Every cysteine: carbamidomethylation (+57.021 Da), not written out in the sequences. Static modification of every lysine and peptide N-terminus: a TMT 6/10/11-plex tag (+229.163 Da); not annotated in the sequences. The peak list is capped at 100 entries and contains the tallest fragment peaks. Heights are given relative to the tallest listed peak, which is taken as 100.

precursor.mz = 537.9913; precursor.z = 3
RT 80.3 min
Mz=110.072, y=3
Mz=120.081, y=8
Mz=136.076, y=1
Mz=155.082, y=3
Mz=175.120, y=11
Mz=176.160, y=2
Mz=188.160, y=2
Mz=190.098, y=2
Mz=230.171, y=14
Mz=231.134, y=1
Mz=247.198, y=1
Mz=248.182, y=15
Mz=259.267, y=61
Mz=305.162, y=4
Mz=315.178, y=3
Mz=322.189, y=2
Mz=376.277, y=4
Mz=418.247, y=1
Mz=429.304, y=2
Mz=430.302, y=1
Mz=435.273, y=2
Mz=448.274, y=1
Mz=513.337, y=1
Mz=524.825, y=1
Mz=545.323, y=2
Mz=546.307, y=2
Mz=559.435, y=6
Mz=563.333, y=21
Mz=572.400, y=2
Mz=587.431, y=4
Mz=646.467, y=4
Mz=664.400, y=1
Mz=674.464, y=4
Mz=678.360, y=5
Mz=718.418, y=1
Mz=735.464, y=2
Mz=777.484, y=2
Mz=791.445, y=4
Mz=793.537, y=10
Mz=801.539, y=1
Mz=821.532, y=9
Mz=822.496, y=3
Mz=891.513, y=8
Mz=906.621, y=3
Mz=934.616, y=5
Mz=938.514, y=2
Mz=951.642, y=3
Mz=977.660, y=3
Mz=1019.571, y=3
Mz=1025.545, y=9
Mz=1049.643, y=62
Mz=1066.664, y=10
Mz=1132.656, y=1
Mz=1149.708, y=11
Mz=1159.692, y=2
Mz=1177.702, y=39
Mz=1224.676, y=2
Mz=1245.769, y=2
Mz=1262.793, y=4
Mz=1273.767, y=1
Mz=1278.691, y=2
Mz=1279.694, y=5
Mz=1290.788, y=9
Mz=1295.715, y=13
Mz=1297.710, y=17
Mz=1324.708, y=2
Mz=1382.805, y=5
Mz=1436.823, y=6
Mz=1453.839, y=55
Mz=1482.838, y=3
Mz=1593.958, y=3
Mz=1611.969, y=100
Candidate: KSFLDQLFR, 0.99
Mods: only the fixed ones; Elemental formula: C70[13C]8H124N16[15N]2O18; Theoretical neutral mass: 1610.9550 Da; Mass error: -1.8 ppm; Bonds covered: 8 of 8; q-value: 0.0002; Source protein: Glutathione/L-cysteine transport system ATP-binding/permease protein CydC (cydC, P94366); Location: 90-98; Measured neutral mass: 1610.952 Da; Stretches of unproven order: none
Ion assignments: 175.120: y_1, 322.189: y_2, 435.273: y_3, 563.333: y_4, 678.360: y_5, 791.445: y_6, 938.514: y_7, 1025.545: y_8, 587.431: b_1, 674.464: b_2, 821.532: b_3, 934.616: b_4, 1049.643: b_5, 1177.702: b_6, 1290.788: b_7, 305.162: y_2-NH3, 418.247: y_3-NH3, 545.323: y_4-H2O, 546.307: y_4-NH3, 1159.692: b_6-H2O, 1273.767: b_7-NH3, 559.435: a_1, 646.467: a_2, 793.537: a_3, 906.621: a_4, 1149.708: a_6, 1262.793: a_7, 1611.969: precursor, 120.081: immonium F, 230.171: tag ion

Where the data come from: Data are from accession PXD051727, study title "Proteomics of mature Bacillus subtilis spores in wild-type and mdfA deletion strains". Taxon: Bacillus subtilis PY79. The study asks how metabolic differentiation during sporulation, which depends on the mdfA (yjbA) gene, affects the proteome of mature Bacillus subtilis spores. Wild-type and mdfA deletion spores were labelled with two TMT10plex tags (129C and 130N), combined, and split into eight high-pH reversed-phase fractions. The sample: strain: PY79; material: mature spores; extract: high pH reversed-phase peptide fraction; fraction: 8. Digestion enzyme: trypsin. Instrument of acquisition: Orbitrap Fusion.